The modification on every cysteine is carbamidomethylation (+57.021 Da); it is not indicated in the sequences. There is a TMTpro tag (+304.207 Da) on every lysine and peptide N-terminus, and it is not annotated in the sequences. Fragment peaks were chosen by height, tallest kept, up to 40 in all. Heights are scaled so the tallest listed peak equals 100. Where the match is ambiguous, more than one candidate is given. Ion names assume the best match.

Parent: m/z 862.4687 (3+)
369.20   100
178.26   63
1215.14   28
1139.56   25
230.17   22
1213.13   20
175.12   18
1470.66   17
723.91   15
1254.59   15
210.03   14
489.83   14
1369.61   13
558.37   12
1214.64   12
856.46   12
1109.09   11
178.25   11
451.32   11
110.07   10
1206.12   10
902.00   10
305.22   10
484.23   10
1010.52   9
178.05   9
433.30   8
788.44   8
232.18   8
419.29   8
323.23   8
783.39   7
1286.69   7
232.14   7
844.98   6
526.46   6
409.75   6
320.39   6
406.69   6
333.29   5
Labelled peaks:
y1 +R	175.12
y2 +G	232.14
y3 +H	369.20
y4 +D	484.23
y6 +WL	783.39
y8 +LN	1010.52
y9 +E	1139.56
y10 +D	1254.59
y11 +D	1369.61
y12 +T	1470.66
b2++ +QK	433.30
b3++ +L	489.83
b4++ +H	558.37
b7++ +TDD	723.91
b8++ +E	788.44
b9++ +L	844.98
b10++ +N	902.00
b13++ +WLD	1109.09
b15++ +HG	1206.12
precursor-H2O+++	856.46
Imm-H	110.07
cleaved tag	305.22
First choice: QKLHTDDELNWLDHGR
Reliability: fairly high
PTMs: only the fixed ones | Error: +7.7 ppm | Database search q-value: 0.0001 | Species: Mus musculus | Neutral mass: 2584.384 Da

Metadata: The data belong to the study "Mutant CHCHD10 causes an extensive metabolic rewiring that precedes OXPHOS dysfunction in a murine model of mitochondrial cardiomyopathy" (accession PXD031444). Sample source (organism): Mus musculus. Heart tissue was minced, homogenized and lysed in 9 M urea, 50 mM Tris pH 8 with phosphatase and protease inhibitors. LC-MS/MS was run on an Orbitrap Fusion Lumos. Experimental condition: material: heart. Digestion was done with trypsin. The instrument was Orbitrap Fusion Lumos, and the fragmentation method was HCD.